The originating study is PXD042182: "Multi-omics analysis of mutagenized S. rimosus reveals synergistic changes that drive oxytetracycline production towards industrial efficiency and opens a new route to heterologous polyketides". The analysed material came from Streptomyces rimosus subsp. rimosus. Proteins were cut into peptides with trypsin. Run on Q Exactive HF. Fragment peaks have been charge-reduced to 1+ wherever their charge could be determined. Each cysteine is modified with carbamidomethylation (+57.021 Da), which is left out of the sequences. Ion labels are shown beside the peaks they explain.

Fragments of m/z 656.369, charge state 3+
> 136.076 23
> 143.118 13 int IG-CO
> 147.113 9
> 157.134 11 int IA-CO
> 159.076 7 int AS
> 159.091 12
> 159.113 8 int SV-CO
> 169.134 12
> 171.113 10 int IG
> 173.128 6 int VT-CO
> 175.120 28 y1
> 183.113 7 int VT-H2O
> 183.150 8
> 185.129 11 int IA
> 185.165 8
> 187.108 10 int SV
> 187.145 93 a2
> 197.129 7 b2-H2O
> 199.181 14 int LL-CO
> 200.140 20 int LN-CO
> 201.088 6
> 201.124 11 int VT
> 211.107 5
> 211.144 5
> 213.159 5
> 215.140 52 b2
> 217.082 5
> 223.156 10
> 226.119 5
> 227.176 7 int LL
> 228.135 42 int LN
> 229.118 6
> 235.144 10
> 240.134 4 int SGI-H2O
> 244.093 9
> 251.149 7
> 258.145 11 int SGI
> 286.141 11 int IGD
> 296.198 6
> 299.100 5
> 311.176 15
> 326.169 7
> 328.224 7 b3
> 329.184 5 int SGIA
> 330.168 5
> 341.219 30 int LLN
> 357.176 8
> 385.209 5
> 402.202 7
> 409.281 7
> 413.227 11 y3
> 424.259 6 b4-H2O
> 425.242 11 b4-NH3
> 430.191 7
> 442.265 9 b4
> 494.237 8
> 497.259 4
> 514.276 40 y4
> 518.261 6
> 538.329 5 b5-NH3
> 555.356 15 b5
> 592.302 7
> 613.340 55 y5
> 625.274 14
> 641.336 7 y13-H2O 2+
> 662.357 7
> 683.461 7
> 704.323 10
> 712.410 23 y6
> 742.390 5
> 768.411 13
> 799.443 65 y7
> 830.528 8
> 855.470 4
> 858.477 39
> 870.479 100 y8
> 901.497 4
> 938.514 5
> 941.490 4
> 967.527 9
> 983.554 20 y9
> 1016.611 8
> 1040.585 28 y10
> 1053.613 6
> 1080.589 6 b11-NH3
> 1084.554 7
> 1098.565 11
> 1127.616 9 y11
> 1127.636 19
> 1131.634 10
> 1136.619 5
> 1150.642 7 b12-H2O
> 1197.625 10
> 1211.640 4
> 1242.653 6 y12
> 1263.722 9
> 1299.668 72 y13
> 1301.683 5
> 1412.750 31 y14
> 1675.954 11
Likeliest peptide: TLLNLIGDSGIASVVTTHR 99%
Modified residues: none | Molecular formula: C85H147N25O28 | Intensity explained: 67% | Bonds covered: 16 of 18 | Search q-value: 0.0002 | Order not fixed by the main ion series: T1-L2, T17-H18